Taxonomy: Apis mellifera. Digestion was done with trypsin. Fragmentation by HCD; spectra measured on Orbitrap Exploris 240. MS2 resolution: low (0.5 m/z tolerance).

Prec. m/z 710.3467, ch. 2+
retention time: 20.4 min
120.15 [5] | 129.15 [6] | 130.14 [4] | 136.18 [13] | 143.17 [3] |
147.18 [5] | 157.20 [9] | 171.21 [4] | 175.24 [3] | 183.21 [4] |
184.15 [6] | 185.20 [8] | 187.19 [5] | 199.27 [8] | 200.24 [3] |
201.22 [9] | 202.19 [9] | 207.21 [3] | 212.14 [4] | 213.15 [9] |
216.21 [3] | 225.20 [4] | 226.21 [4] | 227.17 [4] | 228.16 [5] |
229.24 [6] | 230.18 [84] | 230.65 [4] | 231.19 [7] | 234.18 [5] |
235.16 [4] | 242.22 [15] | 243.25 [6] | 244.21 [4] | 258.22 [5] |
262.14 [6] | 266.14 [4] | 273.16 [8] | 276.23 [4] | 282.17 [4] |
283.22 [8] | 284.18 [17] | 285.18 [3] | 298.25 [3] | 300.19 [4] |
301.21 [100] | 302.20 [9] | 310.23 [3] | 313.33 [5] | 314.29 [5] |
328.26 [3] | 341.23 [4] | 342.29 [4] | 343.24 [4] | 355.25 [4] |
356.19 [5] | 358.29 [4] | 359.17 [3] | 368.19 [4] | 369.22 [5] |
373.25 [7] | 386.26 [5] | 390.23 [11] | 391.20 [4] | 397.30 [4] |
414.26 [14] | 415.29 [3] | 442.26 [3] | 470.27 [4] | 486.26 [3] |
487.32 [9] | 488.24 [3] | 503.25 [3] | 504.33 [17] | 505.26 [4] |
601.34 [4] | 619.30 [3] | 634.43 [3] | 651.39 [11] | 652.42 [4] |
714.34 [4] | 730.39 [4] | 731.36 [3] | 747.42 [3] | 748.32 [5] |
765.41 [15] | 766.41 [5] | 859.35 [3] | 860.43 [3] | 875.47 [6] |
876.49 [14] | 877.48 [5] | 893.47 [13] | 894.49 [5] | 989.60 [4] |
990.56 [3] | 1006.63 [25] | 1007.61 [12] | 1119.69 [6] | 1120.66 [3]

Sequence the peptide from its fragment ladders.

For precursor m/z 710.3467 and charge 2+: neutral mass 1418.679 Da.

Here is the y series, read from the C-terminus and starting from water plus a proton (19.018):
y1 147.18: +128.16 = K/Q
y2 276.23: +129.05 = E
y3 390.23: +114.00 = N
y4 504.33: +114.10 = N
y5 651.39: +147.06 = F
y6 765.41: +114.02 = N
y7 893.47: +128.06 = K/Q
y8 1006.63: +113.16 = L/I
y9 1119.69: +113.06 = L/I
Interval from the last y ion to the full peptide (MH+): 300.00 = maybe H + Y, or N + W; order not shown

Stepping through the b ions from the N-terminus, beginning from a proton (1.007):
b2 230.18: +229.17 = maybe D + N, or K/Q + T; order not shown
b3 301.21: +71.03 = A
b4 414.26: +113.05 = L/I

Combined: [229.17 Da]ALL(K/Q)NFNNE(K/Q). These steps give only the mass of each gap. Any L could be I.

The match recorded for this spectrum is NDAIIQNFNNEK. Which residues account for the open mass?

Gap 229.17 -> ND (229.070)
Total: 1418.679 Da calculated, 1418.679 Da from the precursor.

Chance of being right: 99%
Peak labels:
120.15	immonium F
129.15	y1-H2O
147.18	y1
202.19	a2
212.14	b2-H2O
213.15	b2-NH3
230.18	b2
258.22	y2-H2O
273.16	a3
276.23	y2
283.22	b3-H2O
284.18	b3-NH3
301.21	b3
373.25	y3-NH3
386.26	a4
390.23	y3
391.20	y3 iso1
397.30	b4-NH3
414.26	b4
415.29	b4 iso1
486.26	y4-H2O
487.32	y4-NH3
488.24	y4-NH3 iso1
504.33	y4
505.26	y4 iso1
651.39	y5
652.42	y5 iso1
747.42	y6-H2O
765.41	y6
766.41	y6 iso1
875.47	y7-H2O
876.49	y7-NH3
877.48	y7-NH3 iso1
893.47	y7
894.49	y7 iso1
1006.63	y8
1007.61	y8 iso1
1119.69	y9
1120.66	y9 iso1